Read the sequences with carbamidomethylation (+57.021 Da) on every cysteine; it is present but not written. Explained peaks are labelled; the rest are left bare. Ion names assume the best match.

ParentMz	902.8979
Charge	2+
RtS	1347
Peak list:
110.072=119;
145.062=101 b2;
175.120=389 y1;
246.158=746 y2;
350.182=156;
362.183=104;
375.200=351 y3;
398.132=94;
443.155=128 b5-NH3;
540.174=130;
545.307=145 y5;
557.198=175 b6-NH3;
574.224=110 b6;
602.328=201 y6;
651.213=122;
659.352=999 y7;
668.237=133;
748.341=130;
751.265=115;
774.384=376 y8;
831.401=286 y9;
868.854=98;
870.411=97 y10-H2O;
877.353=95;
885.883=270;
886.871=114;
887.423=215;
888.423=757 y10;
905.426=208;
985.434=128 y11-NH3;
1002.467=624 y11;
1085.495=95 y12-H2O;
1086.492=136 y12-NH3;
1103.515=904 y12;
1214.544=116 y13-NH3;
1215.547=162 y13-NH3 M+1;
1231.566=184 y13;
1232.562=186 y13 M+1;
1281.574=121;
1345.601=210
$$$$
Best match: SGSNNNQTNGGN[+0.9840]GGGIEAR
Posterior probability: 0.98
Chemical formula: C67H109N27O32
Theoretical neutral mass: 1803.7732 Da
Mass error: +4.5 ppm
Intensity explained: 75%
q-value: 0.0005
Protein: Peroxisomal membrane protein PEX14 (PEX14, A0A1D8PSW1)
Protein positions: 254-272
Protein's organism: Candida albicans

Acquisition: Sample origin: Candida albicans. The digestion used trypsin. Acquired on LTQ Orbitrap Elite with HCD.